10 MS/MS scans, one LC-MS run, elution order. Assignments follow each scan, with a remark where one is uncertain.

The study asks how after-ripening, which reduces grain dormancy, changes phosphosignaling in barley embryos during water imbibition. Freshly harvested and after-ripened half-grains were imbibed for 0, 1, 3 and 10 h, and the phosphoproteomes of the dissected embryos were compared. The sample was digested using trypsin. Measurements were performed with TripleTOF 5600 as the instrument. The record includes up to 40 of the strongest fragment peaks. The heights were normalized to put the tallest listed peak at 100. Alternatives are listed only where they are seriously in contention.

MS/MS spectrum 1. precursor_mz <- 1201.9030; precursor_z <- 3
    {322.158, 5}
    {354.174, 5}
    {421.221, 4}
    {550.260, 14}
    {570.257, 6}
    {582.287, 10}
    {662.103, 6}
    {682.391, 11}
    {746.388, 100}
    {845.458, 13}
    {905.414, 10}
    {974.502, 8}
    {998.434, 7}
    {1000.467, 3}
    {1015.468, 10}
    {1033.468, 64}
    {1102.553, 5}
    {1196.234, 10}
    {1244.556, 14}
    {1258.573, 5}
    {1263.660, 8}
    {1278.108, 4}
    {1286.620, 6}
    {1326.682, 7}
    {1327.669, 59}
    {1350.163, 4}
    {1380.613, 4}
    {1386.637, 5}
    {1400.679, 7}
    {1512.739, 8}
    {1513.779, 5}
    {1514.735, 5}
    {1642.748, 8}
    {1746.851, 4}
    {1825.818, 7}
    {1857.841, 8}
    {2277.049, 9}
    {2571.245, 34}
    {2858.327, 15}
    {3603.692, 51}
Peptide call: QQQGQSFTQPQQQQSQSFGQPQQQ(+0.98)VPVEVM(+15.99)R (prob. 95%)
Share of listed intensity explained: 86%
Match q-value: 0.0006
Precursor neutral mass: 3602.687 Da
Peaks accounted for:
746.39: y6+
1033.47: b9+
1327.67: y11+
3603.69: prec+
2571.25: y22+
2858.33: b25+
550.26: y4+
845.46: y7+
682.39: y6-CH4SO+
582.29: PQQQ(+0.98)V internal
1015.47: b9-H2O+
1196.23: prec-NH3+++
905.41: b8+
2277.05: b20+
974.50: y8+
1857.84: b16+
1512.74: y13+
1642.75: b14+
1400.68: y24++
570.26: b5+
1258.57: b11+
1102.55: y9+
322.16: y2+
1386.64: b12+
1746.85: y15+
421.22: y3+
1350.16: y23++

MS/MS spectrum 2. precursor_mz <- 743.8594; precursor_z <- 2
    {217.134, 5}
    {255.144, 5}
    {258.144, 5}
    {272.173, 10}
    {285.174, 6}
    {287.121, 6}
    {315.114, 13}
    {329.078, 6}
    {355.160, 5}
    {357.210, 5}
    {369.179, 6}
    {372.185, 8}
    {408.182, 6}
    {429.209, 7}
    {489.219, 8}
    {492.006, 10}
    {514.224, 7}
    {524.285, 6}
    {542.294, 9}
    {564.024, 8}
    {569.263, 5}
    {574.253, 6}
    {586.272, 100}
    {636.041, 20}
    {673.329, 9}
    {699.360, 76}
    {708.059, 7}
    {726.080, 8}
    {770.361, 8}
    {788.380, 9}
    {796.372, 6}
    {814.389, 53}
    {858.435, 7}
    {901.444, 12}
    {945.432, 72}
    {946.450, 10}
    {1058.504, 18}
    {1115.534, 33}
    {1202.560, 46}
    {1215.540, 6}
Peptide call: VGQSGLMDLPGC(+57.02)PR (prob. 99%)
Share of listed intensity explained: 79%
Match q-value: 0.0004
Precursor neutral mass: 1485.704 Da
Peptide ends: one end was not made by the enzyme
Peaks accounted for:
586.27: y5+
699.36: y6+
945.43: y8+
814.39: y7+
1202.56: y11+
1115.53: y10+
1058.50: y9+
315.11: PGC(+57.02) internal
901.44: b9+
272.17: y2+
542.29: b6+
673.33: b7+
489.22: y4+
770.36: b8-H2O+
372.19: b4+
429.21: b5+
524.29: b6-H2O+
1215.54: b12+
796.37: y7-H2O+
258.14: SGL internal
255.14: y2-NH3+
355.16: b4-NH3+

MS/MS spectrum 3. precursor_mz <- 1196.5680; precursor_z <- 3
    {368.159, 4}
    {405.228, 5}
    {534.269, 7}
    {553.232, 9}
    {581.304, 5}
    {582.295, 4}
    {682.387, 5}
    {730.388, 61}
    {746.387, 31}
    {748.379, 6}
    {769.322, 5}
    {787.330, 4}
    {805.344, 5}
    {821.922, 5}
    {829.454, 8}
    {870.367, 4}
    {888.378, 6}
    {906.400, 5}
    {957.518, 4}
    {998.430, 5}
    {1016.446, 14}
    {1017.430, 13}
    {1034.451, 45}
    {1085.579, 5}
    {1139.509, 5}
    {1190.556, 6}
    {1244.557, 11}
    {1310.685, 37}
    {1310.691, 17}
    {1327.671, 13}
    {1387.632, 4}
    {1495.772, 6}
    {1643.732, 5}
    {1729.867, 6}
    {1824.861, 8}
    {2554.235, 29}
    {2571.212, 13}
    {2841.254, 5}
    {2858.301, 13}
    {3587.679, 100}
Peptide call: Q(+0.98)QQGQSFTQPQQQQSQSFGQPQQQVPVEVMR (prob. 45%) / QQQGQ(+0.98)SFTQPQQQQSQSFGQPQQQVPVEVMR (prob. 20%) / QQ(+0.98)QGQSFTQPQQQQSQSFGQPQQQVPVEVMR (prob. 15%) / QQQ(+0.98)GQSFTQPQQQQSQSFGQPQQQVPVEVMR (prob. 15%)
The peaks do not settle the modification site.
Precursor neutral mass: 3586.682 Da
Peaks accounted for under the best match:
3587.68: prec+
730.39: y6+
1034.45: b9+
2554.24: y22+
1310.69: y11+
1016.45: b9-H2O+
1017.43: b9-NH3+
2858.30: b25+
553.23: b5-H2O+
829.45: y7+
534.27: y4+
1495.77: y13+
748.38: y13++
1190.56: prec-H2O+++
888.38: b8-H2O+
1729.87: y15+
581.30: PQQQV internal
1085.58: y9+
2841.25: b25-NH3+
405.23: y3+
906.40: b8+
1643.73: b14+
821.92: y14++
805.34: b7+
368.16: b3-H2O+
1387.63: b12+
957.52: y8+
787.33: b7-H2O+

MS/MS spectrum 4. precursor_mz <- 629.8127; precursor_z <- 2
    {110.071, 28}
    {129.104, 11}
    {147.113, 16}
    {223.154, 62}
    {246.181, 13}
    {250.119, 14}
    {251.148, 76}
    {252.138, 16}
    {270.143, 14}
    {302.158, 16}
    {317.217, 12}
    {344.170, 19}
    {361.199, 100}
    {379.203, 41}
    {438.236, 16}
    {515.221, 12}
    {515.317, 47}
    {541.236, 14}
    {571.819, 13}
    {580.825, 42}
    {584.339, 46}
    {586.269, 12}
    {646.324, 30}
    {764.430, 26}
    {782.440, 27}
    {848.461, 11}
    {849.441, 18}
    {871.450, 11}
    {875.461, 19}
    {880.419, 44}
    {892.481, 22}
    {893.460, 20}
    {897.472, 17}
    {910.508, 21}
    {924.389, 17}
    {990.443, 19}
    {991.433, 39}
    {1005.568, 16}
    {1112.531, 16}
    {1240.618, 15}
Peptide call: HLQPTS(+79.97)PTAVK (prob. 98%)
Share of listed intensity explained: 68%
Precursor neutral mass: 1257.611 Da
Peptide ends: one end was not made by the enzyme
Peaks accounted for:
361.20: b3-H2O+
251.15: b2+
223.15: a2+
515.32: y5+
584.34: y6-H3PO4+
880.42: y8+
580.83: prec-H3PO4++
379.20: b3+
991.43: y9-NH3+
646.32: b6-H3PO4+
110.07: immonium H
782.44: y8-H3PO4+
910.51: y9-H3PO4+
924.39: b8-H2O+
147.11: y1+
1112.53: b10+
270.14: PTA internal
246.18: y2+
317.22: y3+
129.10: y1-H2O+

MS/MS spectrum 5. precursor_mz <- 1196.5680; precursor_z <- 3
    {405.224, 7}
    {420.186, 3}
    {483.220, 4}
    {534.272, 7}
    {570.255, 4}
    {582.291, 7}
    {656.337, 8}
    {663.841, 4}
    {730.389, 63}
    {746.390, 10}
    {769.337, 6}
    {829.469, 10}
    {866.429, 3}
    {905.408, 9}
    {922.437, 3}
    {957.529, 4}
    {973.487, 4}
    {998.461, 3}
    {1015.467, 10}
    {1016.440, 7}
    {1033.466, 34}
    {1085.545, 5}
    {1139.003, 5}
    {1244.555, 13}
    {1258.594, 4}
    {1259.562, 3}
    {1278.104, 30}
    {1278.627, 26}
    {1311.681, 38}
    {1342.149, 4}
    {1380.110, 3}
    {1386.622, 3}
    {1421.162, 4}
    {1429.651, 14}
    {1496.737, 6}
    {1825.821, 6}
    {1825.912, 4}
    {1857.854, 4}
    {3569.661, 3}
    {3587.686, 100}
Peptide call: QQQGQSFTQPQQQQSQSFGQPQQ(+0.98)QVPVEVMR (prob. 45%) / QQQGQSFTQPQQQQSQSFGQPQ(+0.98)QQVPVEVMR (prob. 40%)
The peaks do not settle the modification site.
Precursor neutral mass: 3586.682 Da
Peaks accounted for under the best match:
3587.69: prec+
730.39: y6+
1311.68: y11+
1033.47: b9+
1278.10: y22++
1015.47: b9-H2O+
829.47: y7+
905.41: b8+
656.34: y11++
534.27: y4+
1016.44: b9-NH3+
582.29: PQQ(+0.98)QV internal
405.22: y3+
1496.74: y13+
1857.85: b16+
483.22: QPQQ(+0.98) internal
957.53: y8+
1258.59: b11+
973.49: y17++
570.26: b5+
1342.15: y23++
1386.62: b12+
420.19: GQSF internal

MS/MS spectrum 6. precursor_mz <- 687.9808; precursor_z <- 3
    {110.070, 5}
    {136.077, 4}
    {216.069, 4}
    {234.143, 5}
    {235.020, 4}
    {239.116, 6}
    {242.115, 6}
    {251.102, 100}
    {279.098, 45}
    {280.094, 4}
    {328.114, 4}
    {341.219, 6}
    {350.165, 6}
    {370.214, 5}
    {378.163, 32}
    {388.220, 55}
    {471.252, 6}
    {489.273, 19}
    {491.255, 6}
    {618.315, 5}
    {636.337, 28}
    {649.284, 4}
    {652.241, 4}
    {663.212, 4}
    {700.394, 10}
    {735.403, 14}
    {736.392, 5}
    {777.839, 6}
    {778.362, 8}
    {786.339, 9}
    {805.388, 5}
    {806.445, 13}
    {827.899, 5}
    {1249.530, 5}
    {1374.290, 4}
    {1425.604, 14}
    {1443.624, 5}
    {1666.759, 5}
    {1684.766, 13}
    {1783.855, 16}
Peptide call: DYVLQQTC(+305.07)AVFTPGSK (prob. 85%)
Share of listed intensity explained: 84%
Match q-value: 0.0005
Precursor neutral mass: 2060.921 Da
Peaks accounted for:
251.10: a2+
388.22: y4+
279.10: b2+
378.16: b3+
636.34: y6+
489.27: y5+
1783.86: y14+
735.40: y7+
1425.60: y11-H2O+
1684.77: y13+
806.45: y8+
786.34: y12++
491.26: b4+
471.25: y5-H2O+
777.84: y12-NH3++
341.22: VLQ internal
350.17: a3+
242.12: PGS internal
618.32: y6-H2O+
234.14: y2+
1666.76: y13-H2O+
370.21: y4-H2O+
1443.62: y11+
649.28: y10-H2O++
136.08: immonium Y

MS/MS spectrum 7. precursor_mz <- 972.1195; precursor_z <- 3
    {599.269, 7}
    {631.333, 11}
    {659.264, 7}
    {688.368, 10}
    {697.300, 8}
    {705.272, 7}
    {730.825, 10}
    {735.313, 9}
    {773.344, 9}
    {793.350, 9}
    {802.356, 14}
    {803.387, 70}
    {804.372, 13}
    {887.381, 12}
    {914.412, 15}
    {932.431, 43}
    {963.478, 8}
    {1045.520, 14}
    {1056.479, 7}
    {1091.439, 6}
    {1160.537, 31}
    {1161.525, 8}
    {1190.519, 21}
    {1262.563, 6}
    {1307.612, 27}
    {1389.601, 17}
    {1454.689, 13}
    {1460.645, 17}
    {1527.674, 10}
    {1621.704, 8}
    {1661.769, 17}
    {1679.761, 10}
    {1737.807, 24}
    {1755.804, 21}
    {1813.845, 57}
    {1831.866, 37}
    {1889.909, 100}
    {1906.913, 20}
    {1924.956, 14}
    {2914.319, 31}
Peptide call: GVEPSEFEDTVAQAFFDLEN(+0.98)GNQELK (prob. 90%)
Share of listed intensity explained: 48%
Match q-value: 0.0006
Precursor neutral mass: 2913.337 Da
Peaks accounted for:
803.39: y7+
932.43: y8+
1160.54: y10+
2914.32: prec+
1307.61: y11+
1190.52: b11+
1906.91: y17-H2O+
1389.60: b13+
1460.65: b14+
914.41: y8-H2O+
1924.96: y17+
1045.52: y9+
1454.69: y12+
631.33: y5+
688.37: y6+
599.27: b6+
705.27: PSEFED internal
1091.44: b10+

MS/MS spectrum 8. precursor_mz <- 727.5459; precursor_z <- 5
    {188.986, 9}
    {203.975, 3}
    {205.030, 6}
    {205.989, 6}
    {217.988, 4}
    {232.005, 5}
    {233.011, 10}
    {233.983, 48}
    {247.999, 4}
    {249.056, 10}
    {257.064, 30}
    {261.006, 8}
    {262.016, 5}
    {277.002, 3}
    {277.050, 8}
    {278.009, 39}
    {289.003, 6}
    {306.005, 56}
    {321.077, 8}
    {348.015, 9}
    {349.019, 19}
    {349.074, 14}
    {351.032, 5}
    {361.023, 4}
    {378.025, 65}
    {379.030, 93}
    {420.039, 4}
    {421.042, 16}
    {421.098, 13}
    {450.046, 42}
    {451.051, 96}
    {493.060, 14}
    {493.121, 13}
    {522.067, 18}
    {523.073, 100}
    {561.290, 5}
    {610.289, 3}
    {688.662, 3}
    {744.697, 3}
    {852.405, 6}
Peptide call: no reliable match
Precursor neutral mass: 3632.693 Da

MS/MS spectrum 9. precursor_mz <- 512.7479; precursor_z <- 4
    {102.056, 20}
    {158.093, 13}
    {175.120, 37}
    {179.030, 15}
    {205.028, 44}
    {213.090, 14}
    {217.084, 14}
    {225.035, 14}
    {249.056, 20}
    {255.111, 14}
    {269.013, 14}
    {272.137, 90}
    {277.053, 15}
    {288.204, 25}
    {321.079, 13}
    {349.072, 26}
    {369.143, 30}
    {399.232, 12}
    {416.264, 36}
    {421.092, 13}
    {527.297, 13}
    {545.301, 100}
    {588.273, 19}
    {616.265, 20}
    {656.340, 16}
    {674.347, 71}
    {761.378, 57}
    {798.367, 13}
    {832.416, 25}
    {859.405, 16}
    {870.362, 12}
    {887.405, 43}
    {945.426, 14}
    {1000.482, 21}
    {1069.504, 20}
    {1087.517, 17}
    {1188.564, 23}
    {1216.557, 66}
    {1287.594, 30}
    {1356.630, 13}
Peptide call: R(+0.98)NSRGEGEISEASEEQIR (prob. 80%) / RNSR(+0.98)GEGEISEASEEQIR (prob. 10%)
The peaks do not settle the modification site.
Precursor neutral mass: 2046.962 Da
Peaks accounted for under the best match:
545.30: y4+
272.14: b2+
674.35: y5+
1216.56: b11+
761.38: y6+
887.41: b8+
175.12: y1+
416.26: y3+
1287.59: b12+
288.20: y2+
832.42: y7+
1188.56: a11+
1000.48: b9+
102.06: immonium E
1069.50: b10-H2O+
1087.52: b10+
859.41: a8+
656.34: y5-H2O+
255.11: b2-NH3+
217.08: SE internal
158.09: y1-NH3+
527.30: y4-H2O+
1356.63: b13-H2O+
399.23: y3-NH3+
870.36: b8-NH3+

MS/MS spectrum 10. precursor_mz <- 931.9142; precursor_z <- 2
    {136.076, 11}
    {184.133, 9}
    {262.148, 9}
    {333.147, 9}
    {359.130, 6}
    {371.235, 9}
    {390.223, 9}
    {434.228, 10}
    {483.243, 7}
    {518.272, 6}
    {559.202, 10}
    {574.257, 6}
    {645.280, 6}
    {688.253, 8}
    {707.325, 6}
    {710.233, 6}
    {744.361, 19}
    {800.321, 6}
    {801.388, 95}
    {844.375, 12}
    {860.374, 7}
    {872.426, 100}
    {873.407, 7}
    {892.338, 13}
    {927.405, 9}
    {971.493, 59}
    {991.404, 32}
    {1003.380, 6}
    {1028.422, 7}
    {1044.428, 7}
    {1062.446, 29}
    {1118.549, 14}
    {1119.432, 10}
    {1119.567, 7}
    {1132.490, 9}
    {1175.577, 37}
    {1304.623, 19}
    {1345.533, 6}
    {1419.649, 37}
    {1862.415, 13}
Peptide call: AQ(+0.98)DQDEGFVAGPEQQSR (prob. 80%) / AQDQ(+0.98)DEGFVAGPEQQSR (prob. 15%)
The peaks do not settle the modification site.
Precursor neutral mass: 1861.814 Da
Peaks accounted for under the best match:
872.43: y8+
801.39: y7+
971.49: y9+
1175.58: y11+
1419.65: y13+
991.40: b9+
1062.45: b10+
1304.62: y12+
744.36: y6+
1118.55: y10+
892.34: b8+
559.20: b5+
262.15: y2+
688.25: b6+
1044.43: b10-H2O+
1345.53: b13+
518.27: y4+